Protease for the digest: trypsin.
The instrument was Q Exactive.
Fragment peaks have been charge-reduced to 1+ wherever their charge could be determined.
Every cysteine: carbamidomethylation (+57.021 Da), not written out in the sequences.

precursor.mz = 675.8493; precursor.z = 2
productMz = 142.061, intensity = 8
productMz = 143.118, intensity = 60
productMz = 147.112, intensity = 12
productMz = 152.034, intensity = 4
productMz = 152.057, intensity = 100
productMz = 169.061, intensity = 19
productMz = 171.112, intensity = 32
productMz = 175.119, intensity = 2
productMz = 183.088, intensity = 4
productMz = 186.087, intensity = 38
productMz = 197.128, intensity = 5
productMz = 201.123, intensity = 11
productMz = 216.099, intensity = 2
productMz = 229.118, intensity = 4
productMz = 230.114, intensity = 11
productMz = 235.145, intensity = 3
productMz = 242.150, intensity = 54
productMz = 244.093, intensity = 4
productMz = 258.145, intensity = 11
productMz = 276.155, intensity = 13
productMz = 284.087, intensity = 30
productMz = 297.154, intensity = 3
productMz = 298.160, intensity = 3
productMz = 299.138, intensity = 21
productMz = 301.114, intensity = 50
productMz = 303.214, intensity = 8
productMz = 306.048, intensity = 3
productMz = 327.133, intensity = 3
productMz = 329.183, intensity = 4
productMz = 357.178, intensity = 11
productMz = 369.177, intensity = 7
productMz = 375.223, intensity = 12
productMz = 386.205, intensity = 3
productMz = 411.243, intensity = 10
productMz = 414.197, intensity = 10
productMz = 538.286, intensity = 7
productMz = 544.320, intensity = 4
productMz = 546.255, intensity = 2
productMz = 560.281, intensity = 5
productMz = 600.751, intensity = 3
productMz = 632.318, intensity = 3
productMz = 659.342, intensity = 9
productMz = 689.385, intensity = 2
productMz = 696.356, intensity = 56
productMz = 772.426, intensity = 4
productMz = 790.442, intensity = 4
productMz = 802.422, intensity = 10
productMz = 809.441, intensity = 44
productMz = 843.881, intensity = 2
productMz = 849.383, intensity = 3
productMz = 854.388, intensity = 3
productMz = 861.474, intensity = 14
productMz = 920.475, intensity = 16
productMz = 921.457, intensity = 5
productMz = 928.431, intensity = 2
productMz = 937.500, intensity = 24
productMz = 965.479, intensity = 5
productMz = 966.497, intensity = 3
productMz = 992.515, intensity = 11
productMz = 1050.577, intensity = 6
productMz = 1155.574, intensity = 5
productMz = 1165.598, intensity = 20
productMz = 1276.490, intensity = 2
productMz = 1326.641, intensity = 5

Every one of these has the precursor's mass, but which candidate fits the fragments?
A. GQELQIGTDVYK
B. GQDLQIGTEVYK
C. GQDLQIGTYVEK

C fits best.

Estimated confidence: 0.99
Assigned peaks:
- y1, 147.112
- y2, 276.155
- y3, 375.223
- y4, 538.286
- y6, 696.356
- y7, 809.441
- y8, 937.500
- y9, 1050.577
- y10, 1165.598
- b2, 186.087
- b3, 301.114
- b4, 414.197
- y2-H2O, 258.145
- y8-NH3, 920.475
- b2-NH3, 169.061
- b3-NH3, 284.087
- a4, 386.205
- internal IG-CO, 143.118
- internal IG, 171.112
- internal DL-CO, 201.123
- internal QD-CO, 216.099
- internal DL, 229.118
- internal LQ, 242.150
- internal QD, 244.093
- internal QDL, 357.178